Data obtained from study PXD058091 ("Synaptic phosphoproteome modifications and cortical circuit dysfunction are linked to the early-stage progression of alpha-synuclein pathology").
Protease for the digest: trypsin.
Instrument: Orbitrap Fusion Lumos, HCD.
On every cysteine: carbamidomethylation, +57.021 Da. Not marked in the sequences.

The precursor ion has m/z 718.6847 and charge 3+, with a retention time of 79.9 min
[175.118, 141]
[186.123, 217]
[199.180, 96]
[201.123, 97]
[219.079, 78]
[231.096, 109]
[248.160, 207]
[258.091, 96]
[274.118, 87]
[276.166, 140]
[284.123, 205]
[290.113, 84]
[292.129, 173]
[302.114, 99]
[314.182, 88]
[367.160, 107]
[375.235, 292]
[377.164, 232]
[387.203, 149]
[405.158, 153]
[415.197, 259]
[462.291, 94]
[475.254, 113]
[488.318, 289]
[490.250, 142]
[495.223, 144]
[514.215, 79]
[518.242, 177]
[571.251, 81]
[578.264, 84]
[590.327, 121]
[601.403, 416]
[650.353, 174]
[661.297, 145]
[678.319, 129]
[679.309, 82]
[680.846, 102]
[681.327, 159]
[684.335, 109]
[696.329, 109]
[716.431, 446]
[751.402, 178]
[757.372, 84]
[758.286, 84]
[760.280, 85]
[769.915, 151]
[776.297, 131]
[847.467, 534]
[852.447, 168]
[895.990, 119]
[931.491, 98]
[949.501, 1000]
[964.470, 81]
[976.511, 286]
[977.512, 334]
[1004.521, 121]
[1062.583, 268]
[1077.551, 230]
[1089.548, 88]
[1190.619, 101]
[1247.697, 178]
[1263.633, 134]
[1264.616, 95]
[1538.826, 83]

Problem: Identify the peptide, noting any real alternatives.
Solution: MS[Phospho]GFIYQGKLPTTGMTITK (0.99)

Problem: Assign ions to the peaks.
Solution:
949.501 y9
1062.583 y10
248.160 y2
1247.697 y12
751.402 y7
518.242 b5-H3PO4
650.353 y6
852.447 y8
405.158 b4-H3PO4
769.915 y14(2+)
475.254 y9(2+)
931.491 y9-H2O
258.091 b3-H3PO4
462.291 y4
314.182 int. QGK
1538.826 y14

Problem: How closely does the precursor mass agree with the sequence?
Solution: m/z (calc) = 718.6840; error = +1.0 ppm.